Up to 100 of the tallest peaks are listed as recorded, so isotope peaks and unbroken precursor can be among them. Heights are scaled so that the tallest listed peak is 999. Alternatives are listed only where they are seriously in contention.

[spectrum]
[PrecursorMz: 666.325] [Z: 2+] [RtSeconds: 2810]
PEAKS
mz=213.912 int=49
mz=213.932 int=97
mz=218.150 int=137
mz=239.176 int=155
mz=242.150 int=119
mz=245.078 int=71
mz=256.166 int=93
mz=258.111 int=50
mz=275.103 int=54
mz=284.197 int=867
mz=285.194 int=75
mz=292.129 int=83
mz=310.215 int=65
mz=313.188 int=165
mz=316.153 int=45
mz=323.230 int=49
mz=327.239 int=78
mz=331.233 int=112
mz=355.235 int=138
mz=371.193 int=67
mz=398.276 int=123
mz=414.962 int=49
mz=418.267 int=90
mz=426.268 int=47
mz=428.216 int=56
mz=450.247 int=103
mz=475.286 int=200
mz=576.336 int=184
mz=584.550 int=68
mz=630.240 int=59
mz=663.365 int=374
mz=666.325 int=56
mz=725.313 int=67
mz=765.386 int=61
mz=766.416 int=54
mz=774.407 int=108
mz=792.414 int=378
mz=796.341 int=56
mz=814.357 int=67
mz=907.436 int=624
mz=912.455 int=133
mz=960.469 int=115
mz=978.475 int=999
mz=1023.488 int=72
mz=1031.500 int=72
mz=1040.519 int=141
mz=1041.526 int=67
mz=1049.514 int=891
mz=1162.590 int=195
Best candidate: YQQFK[+72.0211]DFQR
Assignment confidence: uncertain, 40%
Ions assigned:
y3	450.247
y5	765.386
y6	912.455
y7	1040.519
b2	292.129
y7-NH3	1023.488
b2-NH3	275.103
precursor²⁺	666.325
y7 13C	1041.526

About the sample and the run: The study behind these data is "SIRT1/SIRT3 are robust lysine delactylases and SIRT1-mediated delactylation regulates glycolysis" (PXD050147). Source organism: Homo sapiens. Sample conditions: strain: HepG2; material: cells; health: hepatoblastoma; genotype: SIRT1 knockout; extract: lysine lactylation peptide enrichment (pan anti-Kla). Peptides were generated by digestion with trypsin. Instrument: Q Exactive HF, HCD.